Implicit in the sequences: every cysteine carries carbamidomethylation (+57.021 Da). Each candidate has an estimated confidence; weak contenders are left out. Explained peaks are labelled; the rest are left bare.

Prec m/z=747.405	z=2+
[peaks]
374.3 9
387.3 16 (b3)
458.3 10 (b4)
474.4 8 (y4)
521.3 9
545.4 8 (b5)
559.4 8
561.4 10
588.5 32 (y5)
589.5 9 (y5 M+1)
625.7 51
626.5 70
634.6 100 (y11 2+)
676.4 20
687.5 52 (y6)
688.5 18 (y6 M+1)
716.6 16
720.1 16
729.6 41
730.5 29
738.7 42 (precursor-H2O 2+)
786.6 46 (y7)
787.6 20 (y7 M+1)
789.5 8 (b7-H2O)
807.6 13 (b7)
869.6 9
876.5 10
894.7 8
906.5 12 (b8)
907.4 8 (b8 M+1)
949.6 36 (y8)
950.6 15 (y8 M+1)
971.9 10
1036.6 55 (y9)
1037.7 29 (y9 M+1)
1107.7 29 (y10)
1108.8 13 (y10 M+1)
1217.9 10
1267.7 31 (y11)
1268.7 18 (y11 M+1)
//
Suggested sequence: LICASYVVNDVLK
Confidence: confident, 99%
Modified residues: only the fixed ones | Intensity explained: 66% | Cleavages seen: 8 of 12 | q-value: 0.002 | From protein: HesA/MoeB(Molybdopterin biosynthesis)/ThiF family protein (NWMN_1530, A0A0H3K8V9) | Measured neutral mass: 1492.795 Da | Termini: one end was not made by the enzyme | Order not shown by the fragments: D10-K13

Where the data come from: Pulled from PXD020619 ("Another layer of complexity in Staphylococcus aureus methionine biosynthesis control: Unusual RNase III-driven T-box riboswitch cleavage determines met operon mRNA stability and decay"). The biological source of the sample is Staphylococcus aureus subsp. aureus str. Newman. Conditions of this sample: strain: Newman; material: cells; medium: chemically defined medium without methionine; treatment: methionine addition after methionine deprivation; dose: 10 mM methionine. Digestion enzyme: trypsin. Low-resolution MS/MS; allow 0.5 m/z on fragment masses.